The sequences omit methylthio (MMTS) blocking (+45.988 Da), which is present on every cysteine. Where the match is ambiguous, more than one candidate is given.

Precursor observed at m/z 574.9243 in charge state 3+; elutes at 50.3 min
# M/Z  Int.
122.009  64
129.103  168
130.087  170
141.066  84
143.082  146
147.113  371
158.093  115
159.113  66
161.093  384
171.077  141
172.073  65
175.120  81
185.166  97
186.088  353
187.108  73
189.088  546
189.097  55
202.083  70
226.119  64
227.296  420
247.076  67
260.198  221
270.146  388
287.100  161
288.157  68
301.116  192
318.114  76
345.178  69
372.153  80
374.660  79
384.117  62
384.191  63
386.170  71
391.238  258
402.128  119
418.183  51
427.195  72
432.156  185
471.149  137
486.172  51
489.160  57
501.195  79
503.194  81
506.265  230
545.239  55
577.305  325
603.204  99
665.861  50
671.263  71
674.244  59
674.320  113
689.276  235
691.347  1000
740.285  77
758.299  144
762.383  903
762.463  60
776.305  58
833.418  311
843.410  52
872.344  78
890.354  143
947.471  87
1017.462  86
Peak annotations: y1 +K (147.11), y2 +I (260.20), y3 +M (391.24), y4 +D (506.27), y5 +A (577.31), y6 +N (691.35), y7 +A (762.38), y8 +A (833.42), y9 +N (947.47), b2 +TS (189.09), b3 +V (288.16), b4 +G (345.18), b8 (689.28), b9 +S (776.31), b10 +N (890.35), y1-H2O (129.10), y1-NH3 (130.09), y6-NH3 (674.32), y10-NH3 (1017.46), b2-H2O (171.08), b3-H2O (270.15), b5-H2O (384.19), b8-H2O (671.26), b9-H2O (758.30), b10-H2O (872.34), a2 (161.09), AA internal (143.08), NA-CO internal (158.09), SV-CO internal (159.11), GGG internal (172.07), NA internal (186.09), SV internal (187.11), SN internal (202.08), DM internal (247.08), GGGD internal (287.10), NAD internal (301.12), ADM internal (318.11), ANAD internal (372.15), NADM internal (432.16)
Best candidate: TSVGGGDDSNAANADMIK (0.99)
Matched intensity: 79%; Bonds covered: 13 of 17; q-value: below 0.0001

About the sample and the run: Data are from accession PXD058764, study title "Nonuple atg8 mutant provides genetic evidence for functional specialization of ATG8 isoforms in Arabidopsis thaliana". Species: Arabidopsis thaliana. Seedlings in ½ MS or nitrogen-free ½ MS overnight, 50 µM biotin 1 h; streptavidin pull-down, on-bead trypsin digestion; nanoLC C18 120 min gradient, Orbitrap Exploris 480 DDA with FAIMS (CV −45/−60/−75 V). Experimental condition: strain: Col-0; material: seedlings, 7-day-old; extract: streptavidin pull-down of biotinylated proteins, on-bead trypsin digest. Cleavage enzyme: trypsin. For these measurements the instrument was Orbitrap Exploris 480 and fragmentation was done by HCD.